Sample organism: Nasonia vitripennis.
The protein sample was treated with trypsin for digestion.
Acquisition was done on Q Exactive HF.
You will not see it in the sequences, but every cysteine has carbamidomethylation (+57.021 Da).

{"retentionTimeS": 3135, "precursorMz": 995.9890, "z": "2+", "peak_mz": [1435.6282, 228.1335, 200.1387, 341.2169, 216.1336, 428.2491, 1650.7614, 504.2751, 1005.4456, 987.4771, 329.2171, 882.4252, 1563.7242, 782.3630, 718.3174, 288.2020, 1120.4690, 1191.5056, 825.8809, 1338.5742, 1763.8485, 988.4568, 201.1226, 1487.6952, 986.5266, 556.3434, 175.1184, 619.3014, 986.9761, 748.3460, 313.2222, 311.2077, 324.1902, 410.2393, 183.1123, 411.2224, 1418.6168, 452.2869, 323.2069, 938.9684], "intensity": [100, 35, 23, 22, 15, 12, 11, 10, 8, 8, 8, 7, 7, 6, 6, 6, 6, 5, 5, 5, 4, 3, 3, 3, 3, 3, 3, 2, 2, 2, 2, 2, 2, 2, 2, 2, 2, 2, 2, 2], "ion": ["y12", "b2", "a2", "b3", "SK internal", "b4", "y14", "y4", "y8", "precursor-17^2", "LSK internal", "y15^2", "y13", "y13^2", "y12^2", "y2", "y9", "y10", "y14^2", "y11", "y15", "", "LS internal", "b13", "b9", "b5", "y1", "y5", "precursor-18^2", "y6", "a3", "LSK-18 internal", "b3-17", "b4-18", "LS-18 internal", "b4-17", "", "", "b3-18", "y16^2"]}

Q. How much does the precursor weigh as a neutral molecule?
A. That works out to 1989.963 Da: (m/z − 1.00728) × 2.

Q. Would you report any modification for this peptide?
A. No, none to report.

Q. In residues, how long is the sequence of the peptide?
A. Length: 17 residues.

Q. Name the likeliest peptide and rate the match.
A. NILSKPFADQEEDSEIR
Confidence: near certain, 99%

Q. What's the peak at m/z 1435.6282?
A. The peak at m/z 1435.6282 is the ion y12, which here means the last 12 residues (PFADQEEDSEIR), charge 1+.

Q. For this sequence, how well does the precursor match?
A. The theoretical m/z is 995.9895, which gives an error of -0.5 ppm.

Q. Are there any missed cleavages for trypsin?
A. No missed sites.